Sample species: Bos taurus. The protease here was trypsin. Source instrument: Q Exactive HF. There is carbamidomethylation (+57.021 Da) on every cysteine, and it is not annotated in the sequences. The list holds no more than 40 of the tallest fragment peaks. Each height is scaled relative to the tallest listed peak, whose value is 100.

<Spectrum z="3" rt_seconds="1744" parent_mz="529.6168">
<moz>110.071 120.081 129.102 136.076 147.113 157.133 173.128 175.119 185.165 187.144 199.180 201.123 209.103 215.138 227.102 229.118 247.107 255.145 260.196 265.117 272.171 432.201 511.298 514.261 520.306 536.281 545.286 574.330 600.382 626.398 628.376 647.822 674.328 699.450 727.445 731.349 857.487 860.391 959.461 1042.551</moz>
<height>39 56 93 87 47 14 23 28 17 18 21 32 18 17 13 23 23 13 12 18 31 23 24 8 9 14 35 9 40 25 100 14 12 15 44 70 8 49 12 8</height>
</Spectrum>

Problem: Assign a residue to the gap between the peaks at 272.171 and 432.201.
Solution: A difference of 160.030 is observed; it matches cysteine (C) with carbamidomethylation, residue mass 160.031.

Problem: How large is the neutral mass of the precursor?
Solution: 1585.829 Da [(m/z − 1.00728) × 3].

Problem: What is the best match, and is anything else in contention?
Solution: RVVSSVVEGELCPR
Match confidence: secure

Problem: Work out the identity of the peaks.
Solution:
mz,ion
120.081,b2-NH3^2
175.119,y1
201.123,int VE-CO
229.118,int VE
255.145,y2-NH3
272.171,y2
432.201,y3
511.298,b5-H2O
545.286,y4
600.382,a6
628.376,b6
674.328,y5
699.450,a7
727.445,b7
731.349,y6
860.391,y7
959.461,y8
1042.551,b10